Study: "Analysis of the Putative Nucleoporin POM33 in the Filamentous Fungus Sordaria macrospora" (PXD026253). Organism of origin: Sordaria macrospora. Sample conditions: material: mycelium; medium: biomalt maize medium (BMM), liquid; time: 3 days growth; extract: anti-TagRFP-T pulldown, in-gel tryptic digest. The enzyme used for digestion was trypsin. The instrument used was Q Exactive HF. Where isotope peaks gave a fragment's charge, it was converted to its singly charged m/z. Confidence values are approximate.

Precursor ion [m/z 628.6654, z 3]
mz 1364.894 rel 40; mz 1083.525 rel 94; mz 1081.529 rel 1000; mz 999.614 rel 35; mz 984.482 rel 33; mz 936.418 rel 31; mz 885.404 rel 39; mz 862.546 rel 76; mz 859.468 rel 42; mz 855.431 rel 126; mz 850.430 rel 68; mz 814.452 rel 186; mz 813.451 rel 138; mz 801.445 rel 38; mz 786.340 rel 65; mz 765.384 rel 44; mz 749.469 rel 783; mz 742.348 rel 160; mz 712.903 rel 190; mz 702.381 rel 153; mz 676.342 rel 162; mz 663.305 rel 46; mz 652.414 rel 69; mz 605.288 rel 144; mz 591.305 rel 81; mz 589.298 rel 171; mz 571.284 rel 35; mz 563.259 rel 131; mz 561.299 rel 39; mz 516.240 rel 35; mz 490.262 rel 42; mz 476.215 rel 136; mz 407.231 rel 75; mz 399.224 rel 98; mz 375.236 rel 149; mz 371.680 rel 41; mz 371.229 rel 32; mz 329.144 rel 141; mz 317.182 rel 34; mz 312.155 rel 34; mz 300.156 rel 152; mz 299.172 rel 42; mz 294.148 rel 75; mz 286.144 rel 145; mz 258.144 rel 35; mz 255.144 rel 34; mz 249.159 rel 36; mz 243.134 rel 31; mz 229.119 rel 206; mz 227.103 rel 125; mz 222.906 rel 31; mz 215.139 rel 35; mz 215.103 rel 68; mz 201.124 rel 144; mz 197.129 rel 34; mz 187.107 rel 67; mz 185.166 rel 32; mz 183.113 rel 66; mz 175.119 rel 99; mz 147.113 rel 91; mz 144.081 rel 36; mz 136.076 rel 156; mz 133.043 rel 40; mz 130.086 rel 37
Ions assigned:
m/z 175.119: y1+ +R
m/z 652.414: y6+
m/z 749.469: y7+ +P
m/z 375.236: y7++
m/z 862.546: y8+ +I
m/z 999.614: y9+ +H
m/z 712.903: y14++
m/z 229.119: b2+ +LD
m/z 300.156: b3+ +A
m/z 855.431: b17++
m/z 201.124: a2+
m/z 329.144: int(DAAA)
m/z 563.259: int(PDAAAH)
m/z 133.043: imm. C(cam)
Match: LDAC(cam)PDAAAHIPPGLPLR
Certainty: fairly high, 90%
Modifications: carbamidomethylation on C4 | Matched intensity: 34% | Bond coverage: 8 of 17 | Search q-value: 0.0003 | Protein's organism: Sordaria macrospora | Measured neutral mass: 1882.974 Da | Order not fixed by the main ion series: L1-D2, P5-A9, P13-L17